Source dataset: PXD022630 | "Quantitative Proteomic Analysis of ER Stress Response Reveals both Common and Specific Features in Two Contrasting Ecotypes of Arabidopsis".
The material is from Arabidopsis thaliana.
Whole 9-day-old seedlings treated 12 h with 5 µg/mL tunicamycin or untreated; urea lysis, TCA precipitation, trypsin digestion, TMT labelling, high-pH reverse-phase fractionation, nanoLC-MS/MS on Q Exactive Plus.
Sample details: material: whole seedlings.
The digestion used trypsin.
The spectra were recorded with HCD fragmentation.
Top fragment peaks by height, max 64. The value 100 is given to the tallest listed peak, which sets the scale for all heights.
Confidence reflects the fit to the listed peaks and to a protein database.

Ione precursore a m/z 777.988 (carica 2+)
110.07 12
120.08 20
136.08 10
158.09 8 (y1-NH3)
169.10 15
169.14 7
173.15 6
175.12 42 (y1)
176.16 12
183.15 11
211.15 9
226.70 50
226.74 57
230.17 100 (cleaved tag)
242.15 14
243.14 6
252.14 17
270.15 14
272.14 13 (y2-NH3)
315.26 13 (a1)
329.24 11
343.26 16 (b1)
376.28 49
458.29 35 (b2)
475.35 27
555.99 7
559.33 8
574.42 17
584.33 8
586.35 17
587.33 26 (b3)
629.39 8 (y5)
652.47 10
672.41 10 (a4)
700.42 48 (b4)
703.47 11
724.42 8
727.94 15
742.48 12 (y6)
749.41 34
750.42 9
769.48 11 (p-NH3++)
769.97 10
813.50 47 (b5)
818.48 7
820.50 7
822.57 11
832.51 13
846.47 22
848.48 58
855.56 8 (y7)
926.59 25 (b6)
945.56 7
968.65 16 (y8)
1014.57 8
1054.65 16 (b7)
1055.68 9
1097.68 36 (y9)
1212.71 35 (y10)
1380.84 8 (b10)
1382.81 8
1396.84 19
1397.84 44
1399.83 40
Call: [+229.1629]-IDELILQVLNR
Assignment confidence: 99%
Lower-ranked matches: nothing close
Cleavages seen: 8 of 10
Precursor neutral mass: 1553.961 Da